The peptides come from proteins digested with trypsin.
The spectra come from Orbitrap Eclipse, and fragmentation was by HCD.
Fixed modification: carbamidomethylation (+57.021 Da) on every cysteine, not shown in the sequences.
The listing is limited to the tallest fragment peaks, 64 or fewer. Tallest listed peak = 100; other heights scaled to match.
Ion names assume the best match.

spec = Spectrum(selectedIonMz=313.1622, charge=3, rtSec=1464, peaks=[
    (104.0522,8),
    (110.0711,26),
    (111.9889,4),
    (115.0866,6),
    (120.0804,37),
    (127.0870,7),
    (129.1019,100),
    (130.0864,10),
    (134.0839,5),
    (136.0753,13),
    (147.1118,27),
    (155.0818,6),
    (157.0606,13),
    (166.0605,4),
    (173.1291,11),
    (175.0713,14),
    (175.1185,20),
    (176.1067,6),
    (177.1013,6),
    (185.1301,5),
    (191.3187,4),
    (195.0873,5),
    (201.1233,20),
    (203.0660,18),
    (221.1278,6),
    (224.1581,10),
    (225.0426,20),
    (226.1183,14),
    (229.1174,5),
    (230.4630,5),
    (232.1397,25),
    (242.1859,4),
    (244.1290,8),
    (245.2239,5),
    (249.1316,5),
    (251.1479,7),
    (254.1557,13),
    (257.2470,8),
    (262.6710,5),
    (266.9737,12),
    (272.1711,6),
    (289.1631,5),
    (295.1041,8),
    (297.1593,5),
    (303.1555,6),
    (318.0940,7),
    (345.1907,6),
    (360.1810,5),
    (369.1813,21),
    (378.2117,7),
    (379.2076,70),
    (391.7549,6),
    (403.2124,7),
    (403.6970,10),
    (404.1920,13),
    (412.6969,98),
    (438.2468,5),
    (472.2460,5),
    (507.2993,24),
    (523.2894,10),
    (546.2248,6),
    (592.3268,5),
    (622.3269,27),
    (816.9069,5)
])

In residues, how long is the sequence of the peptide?
The peptide has 8 residues.

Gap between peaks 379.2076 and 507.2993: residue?
The peaks are 128.0917 apart, matching lysine (K) with residue mass 128.0950.

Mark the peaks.
y1 +R 175.12; y2 +G 232.14; y3 +F 379.21; y4 +K 507.30; y4(2+) 254.16; y5 +D 622.33; y6(2+) +D 369.18; y7(2+) +S 412.70; b2 +IS 201.12; y5-NH3(2+) 303.16; a2 173.13; int SD-CO 175.07; int SD 203.07; int DK 244.13; int SDD 318.09; immonium F 120.08

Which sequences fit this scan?
- ISDDKFGR | firm

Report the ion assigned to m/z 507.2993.
m/z 507.2993, ion y4, the last 4 residues (KFGR), charge 1+.

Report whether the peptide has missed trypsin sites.
missed=1; after K5.